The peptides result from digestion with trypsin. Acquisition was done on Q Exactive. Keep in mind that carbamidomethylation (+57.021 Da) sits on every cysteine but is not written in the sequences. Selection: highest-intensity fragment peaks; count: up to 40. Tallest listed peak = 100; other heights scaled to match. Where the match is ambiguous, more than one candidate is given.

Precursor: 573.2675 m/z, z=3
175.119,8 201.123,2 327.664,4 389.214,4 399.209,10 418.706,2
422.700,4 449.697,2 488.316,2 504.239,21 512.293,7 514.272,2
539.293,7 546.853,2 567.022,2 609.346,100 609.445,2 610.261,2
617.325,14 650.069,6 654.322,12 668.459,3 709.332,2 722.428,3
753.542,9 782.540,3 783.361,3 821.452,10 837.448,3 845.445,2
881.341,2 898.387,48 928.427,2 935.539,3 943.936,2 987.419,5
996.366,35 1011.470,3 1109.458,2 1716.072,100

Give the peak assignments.
y1: 175.119
y3: 399.209
y4: 512.293
y5: 609.346
y6: 722.428
b7: 881.341
b8: 996.366
b9: 1109.458
b5-H3PO4: 539.293
b6-H3PO4: 654.322
b6-H3PO4++: 327.664
b7-H3PO4: 783.361
b8-H3PO4: 898.387
b8-H3PO4++: 449.697
b9-H3PO4: 1011.470
LS internal: 201.123

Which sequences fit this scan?
1. REAS[Phospho]LDEDIPLSHR	99%

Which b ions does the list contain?
b7, b8 and b9.

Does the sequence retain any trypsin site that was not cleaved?
Count: 1. Location: after R1.

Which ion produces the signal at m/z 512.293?
It is y4 at m/z 512.293: the last 4 residues (LSHR), charge 1+.

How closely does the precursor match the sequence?
The calculated m/z comes out at 573.2684, for an error of -1.5 ppm.